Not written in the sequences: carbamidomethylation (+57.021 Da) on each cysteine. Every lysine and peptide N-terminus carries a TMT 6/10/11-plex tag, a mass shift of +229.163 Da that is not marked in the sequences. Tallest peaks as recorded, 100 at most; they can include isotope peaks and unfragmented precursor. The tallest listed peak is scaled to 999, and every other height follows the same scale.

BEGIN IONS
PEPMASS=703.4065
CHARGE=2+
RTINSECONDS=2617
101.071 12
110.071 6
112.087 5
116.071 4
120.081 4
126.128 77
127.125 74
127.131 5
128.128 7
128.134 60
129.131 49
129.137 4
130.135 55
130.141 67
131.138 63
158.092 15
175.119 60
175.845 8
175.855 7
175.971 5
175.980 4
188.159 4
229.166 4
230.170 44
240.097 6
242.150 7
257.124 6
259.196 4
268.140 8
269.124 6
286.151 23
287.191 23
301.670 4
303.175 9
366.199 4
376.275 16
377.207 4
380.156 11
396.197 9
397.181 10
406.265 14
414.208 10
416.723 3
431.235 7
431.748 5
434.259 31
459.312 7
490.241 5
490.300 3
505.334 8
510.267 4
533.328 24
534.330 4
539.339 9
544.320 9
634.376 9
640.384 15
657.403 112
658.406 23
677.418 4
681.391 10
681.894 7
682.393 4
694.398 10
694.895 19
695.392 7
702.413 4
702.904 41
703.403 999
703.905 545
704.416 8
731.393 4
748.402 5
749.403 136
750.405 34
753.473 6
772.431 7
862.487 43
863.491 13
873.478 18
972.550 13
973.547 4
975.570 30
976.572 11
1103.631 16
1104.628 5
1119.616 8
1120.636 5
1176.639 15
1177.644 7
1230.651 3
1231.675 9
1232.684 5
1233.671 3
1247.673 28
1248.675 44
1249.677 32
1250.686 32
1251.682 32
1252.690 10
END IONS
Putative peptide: GFVTDILQQR
Reliability: 99%
Mods: only the fixed ones
Chemical formula: C60[13C]4H105N16[15N]O18
Calculated monoisotopic mass: 1404.7928 Da
Precursor error: +4.0 ppm
Explained intensity: 85%
Source protein: Sulfide/dihydroorotate dehydrogenase-like FAD/NAD-binding protein (DQK91_19930, A0A6P1ZEJ7)
Protein positions: 173-182
Order taken from the database: none
Fragment annotation: 703.403 precursor++; 703.905 precursor++ isotope; 749.403 b5; 657.403 y5; 126.128 reporter ion; 127.125 reporter ion; 130.141 reporter ion; 131.138 reporter ion; 175.119 y1; 128.134 reporter ion; 130.135 reporter ion; 129.131 reporter ion; 230.170 whole tag; 862.487 b6; 750.405 b5 isotope; 434.259 b2; 975.570 b7; 533.328 b3; 286.151 y2-NH3; 287.191 b1; 658.406 y5 isotope; 694.895 precursor-NH3++; 873.478 y7; 1103.631 b8; 158.092 y1-NH3; 406.265 a2; 863.491 b6 isotope; 972.550 y8; 101.071 imm Q; 976.572 b7 isotope; 414.208 y3-NH3; 694.398 precursor-H2O++; 544.320 y4; 303.175 y2; 634.376 b4; 505.334 a3; 1119.616 y9; 128.128 reporter ion; 242.150 internal LQ; 431.235 y3; 695.392 precursor-NH3++ isotope; 772.431 y6; 257.124 internal QQ; 112.087 imm R-NH3; 1104.628 b8 isotope; 127.131 reporter ion; 973.547 y8 isotope; 259.196 a1; 129.137 reporter ion; 120.081 imm F; 731.393 b5-H2O; 534.330 b3 isotope

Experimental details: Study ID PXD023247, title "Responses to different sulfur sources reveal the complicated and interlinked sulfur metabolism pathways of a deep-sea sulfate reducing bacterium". The sample was taken from Oceanidesulfovibrio marinus. Sample details: run type: fraction series; strain: CS1; material: cells. The digest was prepared with trypsin. Mass spectrometer: Q Exactive Plus. Fragmentation method: HCD.